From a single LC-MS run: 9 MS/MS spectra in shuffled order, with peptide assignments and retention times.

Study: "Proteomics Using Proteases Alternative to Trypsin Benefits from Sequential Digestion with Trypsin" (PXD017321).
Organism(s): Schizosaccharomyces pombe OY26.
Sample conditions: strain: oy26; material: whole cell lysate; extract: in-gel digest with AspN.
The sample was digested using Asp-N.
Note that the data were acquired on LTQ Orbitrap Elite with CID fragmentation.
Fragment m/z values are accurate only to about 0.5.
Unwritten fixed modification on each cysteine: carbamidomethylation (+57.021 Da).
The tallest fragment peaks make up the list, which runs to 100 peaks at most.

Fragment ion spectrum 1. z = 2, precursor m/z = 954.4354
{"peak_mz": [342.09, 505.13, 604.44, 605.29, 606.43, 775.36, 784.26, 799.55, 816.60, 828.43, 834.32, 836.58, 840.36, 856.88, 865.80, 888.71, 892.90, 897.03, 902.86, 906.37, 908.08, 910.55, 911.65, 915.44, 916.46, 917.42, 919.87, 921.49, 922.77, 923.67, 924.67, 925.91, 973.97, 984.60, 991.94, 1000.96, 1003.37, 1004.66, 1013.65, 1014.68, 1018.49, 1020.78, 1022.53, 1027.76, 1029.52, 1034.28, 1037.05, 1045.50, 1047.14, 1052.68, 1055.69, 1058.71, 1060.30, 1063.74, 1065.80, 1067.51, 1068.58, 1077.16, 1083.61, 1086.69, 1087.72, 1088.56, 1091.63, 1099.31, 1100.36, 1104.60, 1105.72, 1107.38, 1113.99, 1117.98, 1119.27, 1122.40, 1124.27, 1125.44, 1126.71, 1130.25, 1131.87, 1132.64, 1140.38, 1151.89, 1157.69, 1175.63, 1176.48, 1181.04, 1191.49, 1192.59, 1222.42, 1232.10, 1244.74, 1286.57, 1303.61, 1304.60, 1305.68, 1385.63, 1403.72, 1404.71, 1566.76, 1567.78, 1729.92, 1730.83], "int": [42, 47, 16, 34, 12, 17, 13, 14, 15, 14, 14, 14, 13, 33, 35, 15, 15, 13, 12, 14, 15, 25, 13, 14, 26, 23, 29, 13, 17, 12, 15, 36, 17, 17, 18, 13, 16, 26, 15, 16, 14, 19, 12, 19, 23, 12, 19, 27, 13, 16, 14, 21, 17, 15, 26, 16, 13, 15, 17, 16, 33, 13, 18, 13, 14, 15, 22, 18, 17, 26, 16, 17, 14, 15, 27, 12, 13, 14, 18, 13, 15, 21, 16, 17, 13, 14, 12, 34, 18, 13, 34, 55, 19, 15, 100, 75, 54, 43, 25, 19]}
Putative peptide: DLKFTPDGETSLVYYC, probability 90%
Fragment annotation:
ion	m/z
y2+	342.09
y3+	505.13
b5+	605.29
b5+ 13C	606.43
y14++	840.36
y15++	897.03
b9+	1003.37
b10+	1104.60
b11+	1191.49
y11+	1303.61
b12+	1304.60
b12+ 13C	1305.68
b13-H2O+	1385.63
b13+	1403.72
b14+	1566.76
b14+ 13C	1567.78
b15+	1729.92
b15+ 13C	1730.83
Retention time: 109.5 min

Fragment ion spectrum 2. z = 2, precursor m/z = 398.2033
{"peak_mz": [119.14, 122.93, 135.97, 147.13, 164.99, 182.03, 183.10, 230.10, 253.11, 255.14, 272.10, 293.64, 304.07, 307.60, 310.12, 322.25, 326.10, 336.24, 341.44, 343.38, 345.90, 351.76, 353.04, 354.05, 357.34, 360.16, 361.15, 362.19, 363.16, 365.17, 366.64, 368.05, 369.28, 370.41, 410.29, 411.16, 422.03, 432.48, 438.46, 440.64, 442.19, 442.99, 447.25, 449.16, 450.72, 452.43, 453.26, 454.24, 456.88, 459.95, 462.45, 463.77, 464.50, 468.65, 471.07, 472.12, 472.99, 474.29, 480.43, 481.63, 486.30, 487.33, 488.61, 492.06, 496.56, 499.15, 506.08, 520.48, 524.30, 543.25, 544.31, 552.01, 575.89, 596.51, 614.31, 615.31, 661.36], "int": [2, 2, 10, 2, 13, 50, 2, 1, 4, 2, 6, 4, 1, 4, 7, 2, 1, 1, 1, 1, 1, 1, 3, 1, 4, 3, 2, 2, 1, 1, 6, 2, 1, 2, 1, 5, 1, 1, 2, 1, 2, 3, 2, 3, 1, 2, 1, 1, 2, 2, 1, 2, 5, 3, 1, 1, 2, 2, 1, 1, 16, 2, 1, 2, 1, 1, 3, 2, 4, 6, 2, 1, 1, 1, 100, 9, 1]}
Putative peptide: DRITGAY, probability 85%; else RDIGTAY, probability 15%
Different peptides fit this precursor.
Fragment annotation under the best match:
ion	m/z
immonium Y	135.97
y1-NH3+	164.99
y1+	182.03
y2+	253.11
b2-NH3+	255.14
b2+	272.10
y3+	310.12
a3+	357.34
y4+	411.16
b4+	486.30
b4+ 13C	487.33
y5+	524.30
b5+	543.25
b5+ 13C	544.31
b6+	614.31
b6+ 13C	615.31
Retention time: 48.9 min

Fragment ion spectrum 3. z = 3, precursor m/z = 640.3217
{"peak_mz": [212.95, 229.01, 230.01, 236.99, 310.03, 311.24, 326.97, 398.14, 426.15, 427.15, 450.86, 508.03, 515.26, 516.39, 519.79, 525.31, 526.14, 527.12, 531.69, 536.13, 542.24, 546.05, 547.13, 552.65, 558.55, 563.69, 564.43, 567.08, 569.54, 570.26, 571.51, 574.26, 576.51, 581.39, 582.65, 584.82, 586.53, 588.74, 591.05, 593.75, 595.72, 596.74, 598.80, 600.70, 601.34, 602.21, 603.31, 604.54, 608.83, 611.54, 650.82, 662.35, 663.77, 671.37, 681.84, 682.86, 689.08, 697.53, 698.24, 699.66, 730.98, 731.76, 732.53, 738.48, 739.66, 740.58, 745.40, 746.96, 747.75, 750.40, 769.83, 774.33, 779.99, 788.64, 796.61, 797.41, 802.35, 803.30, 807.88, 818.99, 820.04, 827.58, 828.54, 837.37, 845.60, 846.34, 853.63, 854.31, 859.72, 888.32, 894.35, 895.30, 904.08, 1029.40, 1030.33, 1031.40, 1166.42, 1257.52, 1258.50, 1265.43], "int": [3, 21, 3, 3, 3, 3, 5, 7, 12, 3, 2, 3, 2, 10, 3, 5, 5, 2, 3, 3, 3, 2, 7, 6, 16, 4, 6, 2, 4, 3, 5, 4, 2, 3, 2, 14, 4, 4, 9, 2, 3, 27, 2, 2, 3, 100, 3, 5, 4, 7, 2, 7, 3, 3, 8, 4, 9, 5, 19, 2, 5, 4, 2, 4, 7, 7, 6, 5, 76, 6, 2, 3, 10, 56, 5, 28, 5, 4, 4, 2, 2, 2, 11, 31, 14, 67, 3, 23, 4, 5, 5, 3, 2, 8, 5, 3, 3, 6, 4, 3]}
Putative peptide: DPNVVHPETKAKGDSDPL, probability 99%
Fragment annotation:
ion	m/z
b2+	212.95
y2+	229.01
b4+	426.15
b4+ 13C	427.15
y10++	516.39
b5+	525.31
b17+++	596.74
y17+++	602.21
b6+	662.35
y13-H2O++	689.08
y13++	698.24
y14++	747.75
b15++	788.64
y15++	797.41
y8+	802.35
b16-H2O++ or b16-NH3++	837.37
b16++	846.34
y16++	854.31
b8+	888.32
Retention time: 51.5 min

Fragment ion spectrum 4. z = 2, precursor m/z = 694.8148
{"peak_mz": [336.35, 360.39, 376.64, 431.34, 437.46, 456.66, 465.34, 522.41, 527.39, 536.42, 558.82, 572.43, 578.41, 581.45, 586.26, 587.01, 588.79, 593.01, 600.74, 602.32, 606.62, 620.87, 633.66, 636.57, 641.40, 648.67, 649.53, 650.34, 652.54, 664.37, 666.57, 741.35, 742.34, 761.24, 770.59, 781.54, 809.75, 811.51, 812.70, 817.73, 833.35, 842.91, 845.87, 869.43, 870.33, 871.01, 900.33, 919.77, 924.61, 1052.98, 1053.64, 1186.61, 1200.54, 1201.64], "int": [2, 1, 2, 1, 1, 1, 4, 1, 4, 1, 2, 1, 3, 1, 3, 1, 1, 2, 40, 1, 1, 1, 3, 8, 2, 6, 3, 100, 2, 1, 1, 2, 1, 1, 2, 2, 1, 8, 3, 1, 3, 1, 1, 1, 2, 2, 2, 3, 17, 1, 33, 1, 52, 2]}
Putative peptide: DLMCQYIEFVA, probability 99%
Fragment annotation:
ion	m/z
y4+	465.34
y5+	578.41
y6+	741.35
y6+ 13C	742.34
b6+	811.51
b6+ 13C	812.70
b7+	924.61
b8+	1053.64
b9+	1200.54
b9+ 13C	1201.64
Retention time: 133.1 min

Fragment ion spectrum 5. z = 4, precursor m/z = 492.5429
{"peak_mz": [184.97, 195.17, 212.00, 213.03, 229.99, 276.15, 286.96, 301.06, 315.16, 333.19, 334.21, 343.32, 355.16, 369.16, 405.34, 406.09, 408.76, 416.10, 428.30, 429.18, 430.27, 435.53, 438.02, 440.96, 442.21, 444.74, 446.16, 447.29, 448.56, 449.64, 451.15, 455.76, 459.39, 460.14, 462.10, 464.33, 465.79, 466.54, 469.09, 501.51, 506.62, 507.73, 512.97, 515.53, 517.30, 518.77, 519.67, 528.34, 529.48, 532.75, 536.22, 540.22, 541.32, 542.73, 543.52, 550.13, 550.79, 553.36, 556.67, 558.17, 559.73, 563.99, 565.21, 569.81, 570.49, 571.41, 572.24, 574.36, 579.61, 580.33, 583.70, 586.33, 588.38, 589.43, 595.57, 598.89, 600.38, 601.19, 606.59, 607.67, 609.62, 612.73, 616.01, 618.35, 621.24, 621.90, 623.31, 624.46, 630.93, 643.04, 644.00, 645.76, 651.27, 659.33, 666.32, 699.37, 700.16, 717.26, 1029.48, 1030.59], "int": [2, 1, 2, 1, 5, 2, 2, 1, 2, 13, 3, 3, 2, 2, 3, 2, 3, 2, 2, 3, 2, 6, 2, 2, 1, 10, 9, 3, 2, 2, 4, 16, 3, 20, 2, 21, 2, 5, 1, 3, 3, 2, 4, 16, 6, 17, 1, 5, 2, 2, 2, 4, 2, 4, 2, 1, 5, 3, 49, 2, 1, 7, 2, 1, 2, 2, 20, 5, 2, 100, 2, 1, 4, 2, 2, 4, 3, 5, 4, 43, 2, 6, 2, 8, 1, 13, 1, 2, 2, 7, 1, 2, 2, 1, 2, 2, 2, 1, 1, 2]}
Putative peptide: DNALRLASAKLERRLQI, probability 99%
Fragment annotation:
ion	m/z
b2+	229.99
b6-H2O++	333.19
y7++	464.33
y13+++	518.77
y8++	528.34
y14+++	556.67
y15+++	580.33
y10++	607.67
y16+++	618.35
y11++	643.04
Retention time: 75.1 min

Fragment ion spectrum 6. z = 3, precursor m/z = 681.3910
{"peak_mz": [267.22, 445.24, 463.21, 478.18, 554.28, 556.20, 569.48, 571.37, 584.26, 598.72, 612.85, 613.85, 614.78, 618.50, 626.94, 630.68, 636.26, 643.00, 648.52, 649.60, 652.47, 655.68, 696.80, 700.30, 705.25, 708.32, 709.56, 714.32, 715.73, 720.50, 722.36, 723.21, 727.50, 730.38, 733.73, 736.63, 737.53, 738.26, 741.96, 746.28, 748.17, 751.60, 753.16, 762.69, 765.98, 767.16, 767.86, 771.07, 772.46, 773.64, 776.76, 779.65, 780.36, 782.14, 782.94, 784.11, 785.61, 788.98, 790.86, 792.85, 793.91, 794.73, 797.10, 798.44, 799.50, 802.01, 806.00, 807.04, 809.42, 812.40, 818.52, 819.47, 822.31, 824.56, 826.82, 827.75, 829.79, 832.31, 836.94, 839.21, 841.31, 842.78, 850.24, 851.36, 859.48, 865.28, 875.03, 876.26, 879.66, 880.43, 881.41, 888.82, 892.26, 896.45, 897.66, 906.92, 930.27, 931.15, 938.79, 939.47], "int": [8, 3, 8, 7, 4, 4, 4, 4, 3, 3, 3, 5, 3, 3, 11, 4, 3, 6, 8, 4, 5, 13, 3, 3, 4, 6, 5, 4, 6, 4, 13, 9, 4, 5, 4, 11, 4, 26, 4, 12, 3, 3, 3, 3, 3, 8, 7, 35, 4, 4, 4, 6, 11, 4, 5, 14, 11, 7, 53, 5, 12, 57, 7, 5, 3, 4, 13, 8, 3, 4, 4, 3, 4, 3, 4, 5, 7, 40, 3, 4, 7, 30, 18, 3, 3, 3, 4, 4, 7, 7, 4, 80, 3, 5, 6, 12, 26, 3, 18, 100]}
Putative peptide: DDLNLIVLAKQRSLPVTF, probability 99%
Fragment annotation:
ion	m/z
y2+	267.22
y4+	463.21
b5+	571.37
y13++	736.63
y14-H2O++	784.11
b14++	790.86
y15++	850.24
b16++	888.82
b8+	896.45
y16++	906.92
b17-H2O++	930.27
b17++	939.47
Retention time: 114.6 min

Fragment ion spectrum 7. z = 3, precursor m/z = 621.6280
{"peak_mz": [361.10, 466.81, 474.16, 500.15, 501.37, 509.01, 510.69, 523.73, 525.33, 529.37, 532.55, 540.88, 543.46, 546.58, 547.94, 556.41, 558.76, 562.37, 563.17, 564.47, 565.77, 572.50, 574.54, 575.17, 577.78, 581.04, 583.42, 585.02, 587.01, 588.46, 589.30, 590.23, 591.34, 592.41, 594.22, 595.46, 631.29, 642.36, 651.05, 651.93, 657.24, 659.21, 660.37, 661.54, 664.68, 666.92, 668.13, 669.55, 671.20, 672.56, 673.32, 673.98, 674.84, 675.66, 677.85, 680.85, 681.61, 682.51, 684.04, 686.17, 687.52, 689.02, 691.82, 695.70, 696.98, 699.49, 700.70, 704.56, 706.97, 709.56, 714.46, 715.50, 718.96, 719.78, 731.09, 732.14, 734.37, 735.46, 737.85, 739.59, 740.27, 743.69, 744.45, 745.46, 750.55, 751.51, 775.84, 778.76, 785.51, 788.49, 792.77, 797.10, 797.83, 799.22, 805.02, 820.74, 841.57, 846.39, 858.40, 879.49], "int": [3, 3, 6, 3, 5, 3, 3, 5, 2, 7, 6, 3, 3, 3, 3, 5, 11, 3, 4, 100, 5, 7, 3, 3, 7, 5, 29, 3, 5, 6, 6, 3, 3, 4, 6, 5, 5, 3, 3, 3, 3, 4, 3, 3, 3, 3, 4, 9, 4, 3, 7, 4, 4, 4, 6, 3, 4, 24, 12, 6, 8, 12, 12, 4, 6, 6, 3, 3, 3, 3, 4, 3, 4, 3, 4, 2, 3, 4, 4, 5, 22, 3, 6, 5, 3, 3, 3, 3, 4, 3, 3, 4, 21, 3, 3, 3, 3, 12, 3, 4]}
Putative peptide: DGPDDEGNMFKRPGKLS, probability 99%
Fragment annotation:
ion	m/z
b5+	500.15
y15+++	564.47
y16+++	583.42
y12++	682.51
y13++	740.27
y7+	785.51
y14++	797.83
y15++	846.39
Retention time: 59.3 min

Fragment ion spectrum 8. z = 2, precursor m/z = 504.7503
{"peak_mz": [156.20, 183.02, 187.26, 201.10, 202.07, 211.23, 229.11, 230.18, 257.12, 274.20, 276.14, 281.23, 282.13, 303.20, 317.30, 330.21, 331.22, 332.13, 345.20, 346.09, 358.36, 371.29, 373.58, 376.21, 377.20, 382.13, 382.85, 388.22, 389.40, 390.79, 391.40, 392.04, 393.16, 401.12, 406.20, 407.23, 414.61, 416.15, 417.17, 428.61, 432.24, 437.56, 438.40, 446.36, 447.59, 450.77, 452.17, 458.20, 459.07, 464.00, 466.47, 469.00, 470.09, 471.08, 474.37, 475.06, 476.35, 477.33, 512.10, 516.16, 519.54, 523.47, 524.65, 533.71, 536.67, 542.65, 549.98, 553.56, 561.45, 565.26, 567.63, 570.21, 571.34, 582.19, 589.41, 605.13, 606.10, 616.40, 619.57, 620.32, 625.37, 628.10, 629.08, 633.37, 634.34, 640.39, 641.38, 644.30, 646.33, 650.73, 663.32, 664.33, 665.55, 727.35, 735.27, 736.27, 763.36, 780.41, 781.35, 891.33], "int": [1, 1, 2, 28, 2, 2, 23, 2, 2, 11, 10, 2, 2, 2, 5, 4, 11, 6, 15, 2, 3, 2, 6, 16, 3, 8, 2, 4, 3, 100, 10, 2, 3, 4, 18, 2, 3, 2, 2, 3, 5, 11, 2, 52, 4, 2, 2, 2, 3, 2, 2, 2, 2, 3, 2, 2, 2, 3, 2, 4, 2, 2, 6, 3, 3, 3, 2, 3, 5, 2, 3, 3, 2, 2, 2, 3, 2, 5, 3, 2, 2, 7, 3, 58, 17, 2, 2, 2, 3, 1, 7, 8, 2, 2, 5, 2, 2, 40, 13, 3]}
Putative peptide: DLFQCARV, probability 99%
Fragment annotation:
ion	m/z
a2+	201.10
b2+	229.11
y2+	274.20
y3+	345.20
b3+	376.21
b3+ 13C	377.20
y6++	390.79
b7++	446.36
y5-NH3+	616.40
y5+	633.37
y5+ 13C	634.34
b5-H2O+	646.33
b5+	664.33
b6+	735.27
b6+ 13C	736.27
y6-NH3+	763.36
y6+	780.41
y6+ 13C	781.35
Retention time: 79.8 min

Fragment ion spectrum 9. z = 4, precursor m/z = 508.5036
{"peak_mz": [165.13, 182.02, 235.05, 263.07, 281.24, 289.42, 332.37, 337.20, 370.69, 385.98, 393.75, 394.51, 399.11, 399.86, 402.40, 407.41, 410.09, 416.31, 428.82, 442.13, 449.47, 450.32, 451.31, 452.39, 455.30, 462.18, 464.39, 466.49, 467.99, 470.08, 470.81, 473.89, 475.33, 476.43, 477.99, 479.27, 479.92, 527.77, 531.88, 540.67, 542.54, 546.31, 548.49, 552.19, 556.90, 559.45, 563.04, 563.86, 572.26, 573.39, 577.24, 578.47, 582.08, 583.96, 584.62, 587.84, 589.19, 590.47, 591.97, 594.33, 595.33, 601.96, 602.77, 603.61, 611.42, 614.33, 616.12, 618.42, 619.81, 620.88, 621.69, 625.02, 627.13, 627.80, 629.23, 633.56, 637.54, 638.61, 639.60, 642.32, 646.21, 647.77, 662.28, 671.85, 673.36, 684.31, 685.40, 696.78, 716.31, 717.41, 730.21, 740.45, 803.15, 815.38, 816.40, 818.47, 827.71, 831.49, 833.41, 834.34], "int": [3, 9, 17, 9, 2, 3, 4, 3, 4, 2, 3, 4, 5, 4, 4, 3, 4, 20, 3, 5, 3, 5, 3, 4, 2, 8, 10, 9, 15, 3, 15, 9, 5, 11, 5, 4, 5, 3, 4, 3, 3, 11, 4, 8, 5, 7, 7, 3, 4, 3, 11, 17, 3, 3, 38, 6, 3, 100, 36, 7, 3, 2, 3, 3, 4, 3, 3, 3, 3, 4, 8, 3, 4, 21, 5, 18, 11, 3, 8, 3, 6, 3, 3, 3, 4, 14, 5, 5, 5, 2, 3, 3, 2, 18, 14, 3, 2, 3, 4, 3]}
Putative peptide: DFTRGNGTGGKSIYGEKFP, probability 99%
Fragment annotation:
ion	m/z
a2+	235.05
y2+ or b2+	263.07
y8++	470.81
b11++	546.31
y5+ or b5+	577.24
y11++	591.97
b13-H2O++	637.54
y18+++ or b18+++	639.60
Retention time: 63.7 min